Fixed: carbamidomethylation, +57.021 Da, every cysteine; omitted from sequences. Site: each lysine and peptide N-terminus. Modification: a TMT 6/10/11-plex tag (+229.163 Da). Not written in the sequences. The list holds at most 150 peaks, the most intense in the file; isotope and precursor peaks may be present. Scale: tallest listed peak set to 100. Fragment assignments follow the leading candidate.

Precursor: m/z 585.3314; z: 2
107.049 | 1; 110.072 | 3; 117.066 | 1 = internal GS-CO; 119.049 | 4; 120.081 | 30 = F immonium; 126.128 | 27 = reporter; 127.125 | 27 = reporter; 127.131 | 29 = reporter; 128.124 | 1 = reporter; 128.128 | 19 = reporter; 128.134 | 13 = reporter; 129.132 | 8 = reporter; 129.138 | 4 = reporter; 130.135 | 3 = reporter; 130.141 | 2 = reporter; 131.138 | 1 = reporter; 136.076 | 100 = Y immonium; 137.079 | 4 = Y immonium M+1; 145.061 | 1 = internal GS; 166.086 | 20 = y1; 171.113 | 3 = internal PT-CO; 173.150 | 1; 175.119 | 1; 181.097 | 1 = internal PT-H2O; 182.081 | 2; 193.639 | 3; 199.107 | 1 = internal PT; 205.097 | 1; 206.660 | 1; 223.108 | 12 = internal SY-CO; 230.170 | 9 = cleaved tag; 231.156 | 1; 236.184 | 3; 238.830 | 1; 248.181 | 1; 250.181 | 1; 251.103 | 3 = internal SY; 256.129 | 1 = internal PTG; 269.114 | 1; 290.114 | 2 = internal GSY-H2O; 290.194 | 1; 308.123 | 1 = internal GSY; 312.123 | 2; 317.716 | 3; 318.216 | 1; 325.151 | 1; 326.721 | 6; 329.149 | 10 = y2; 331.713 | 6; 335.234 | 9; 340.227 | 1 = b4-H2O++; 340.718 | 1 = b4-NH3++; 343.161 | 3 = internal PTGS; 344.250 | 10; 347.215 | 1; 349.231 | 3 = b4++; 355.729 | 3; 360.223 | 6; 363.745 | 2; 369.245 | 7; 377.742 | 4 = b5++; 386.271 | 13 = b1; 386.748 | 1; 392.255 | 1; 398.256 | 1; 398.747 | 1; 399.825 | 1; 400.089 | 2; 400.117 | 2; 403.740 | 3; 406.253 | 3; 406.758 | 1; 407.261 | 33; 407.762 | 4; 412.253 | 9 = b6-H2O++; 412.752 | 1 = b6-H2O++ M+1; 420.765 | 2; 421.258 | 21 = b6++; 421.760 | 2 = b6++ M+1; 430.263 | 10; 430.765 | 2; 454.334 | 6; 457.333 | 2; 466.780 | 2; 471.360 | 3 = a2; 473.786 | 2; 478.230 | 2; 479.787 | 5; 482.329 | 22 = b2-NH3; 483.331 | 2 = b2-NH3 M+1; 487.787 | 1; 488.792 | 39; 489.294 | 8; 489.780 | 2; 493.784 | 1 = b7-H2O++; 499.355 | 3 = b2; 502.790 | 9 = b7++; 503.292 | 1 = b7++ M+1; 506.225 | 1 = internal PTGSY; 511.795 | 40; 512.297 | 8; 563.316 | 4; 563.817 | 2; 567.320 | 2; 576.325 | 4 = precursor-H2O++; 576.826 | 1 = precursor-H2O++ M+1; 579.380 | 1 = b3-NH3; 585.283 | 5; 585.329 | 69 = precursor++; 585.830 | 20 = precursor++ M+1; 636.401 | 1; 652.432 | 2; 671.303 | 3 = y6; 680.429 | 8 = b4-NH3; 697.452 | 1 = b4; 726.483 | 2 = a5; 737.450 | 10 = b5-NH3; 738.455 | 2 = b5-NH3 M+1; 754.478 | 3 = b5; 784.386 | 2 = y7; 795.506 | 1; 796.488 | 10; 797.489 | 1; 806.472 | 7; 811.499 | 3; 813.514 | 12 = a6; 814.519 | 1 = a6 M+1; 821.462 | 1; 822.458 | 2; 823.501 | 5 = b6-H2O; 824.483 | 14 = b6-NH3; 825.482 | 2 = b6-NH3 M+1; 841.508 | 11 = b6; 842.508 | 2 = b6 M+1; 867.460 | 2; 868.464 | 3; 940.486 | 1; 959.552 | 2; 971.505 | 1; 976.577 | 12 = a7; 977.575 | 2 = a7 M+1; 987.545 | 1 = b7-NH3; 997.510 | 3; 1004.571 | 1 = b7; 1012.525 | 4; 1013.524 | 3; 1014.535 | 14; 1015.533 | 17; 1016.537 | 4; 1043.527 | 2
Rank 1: RLPTGSYF (98%)
Precursor error: +3.3 ppm
Intensity explained: 63%
Bonds covered: 6 of 7
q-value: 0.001
Taxon: Rattus norvegicus
Measured neutral mass: 1168.648 Da
Order taken from the database: P3-T4

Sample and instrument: Derived from Rattus norvegicus. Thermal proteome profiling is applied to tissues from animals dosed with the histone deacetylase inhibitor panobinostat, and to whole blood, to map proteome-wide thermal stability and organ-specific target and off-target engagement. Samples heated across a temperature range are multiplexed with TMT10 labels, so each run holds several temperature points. For digestion, trypsin was used. Recorded with HCD fragmentation (instrument: Q Exactive).